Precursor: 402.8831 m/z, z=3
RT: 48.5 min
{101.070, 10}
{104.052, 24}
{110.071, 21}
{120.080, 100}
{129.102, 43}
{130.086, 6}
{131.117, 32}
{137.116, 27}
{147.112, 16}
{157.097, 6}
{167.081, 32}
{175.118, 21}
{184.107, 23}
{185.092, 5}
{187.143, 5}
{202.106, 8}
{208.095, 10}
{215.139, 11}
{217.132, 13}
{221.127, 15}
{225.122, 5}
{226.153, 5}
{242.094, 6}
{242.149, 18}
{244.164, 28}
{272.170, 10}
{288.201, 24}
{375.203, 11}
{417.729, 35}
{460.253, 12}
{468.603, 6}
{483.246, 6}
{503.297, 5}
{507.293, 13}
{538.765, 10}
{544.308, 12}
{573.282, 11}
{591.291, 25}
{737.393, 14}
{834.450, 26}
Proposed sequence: LQMPSFKMPK
ID confidence: firm
Modified residues: none
Chemical formula: C55H91N13O13S2
Monoisotopic mass: 1205.6301 Da
Precursor error: -2.2 ppm
Backbone bonds with an ion: 7 of 9
From protein: Protein AHNAK2 (AHNAK2, Q8IVF2)
Species: Homo sapiens
Observed mass: 1205.627 Da
Order not fixed by the main ion series: L1-Q2, S5-F6
Fragment annotation: 101.070: Imm-Q, 104.052: Imm-M, 120.080: Imm-F, 129.102: y1-H2O, 130.086: y1-NH3, 147.112: y1, 157.097: PS-CO internal, 167.081: PS-H2O internal, 185.092: PS internal, 225.122: b2-NH3, 226.153: y2-H2O, 242.149: b2, 244.164: y2, 375.203: y3, 417.729: y7++, 460.253: PSFK internal, 483.246: y8++, 503.297: y4, 538.765: y9-NH3++, 591.291: PSFKM internal, 737.393: y6, 834.450: y7

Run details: Sample organism: Homo sapiens. The sample: material: cell lysate; method: SILAC, Q Exactive; silac pair: MCF-10A vs MCF-7. The peptides come from proteins digested with trypsin. Fragmentation = HCD.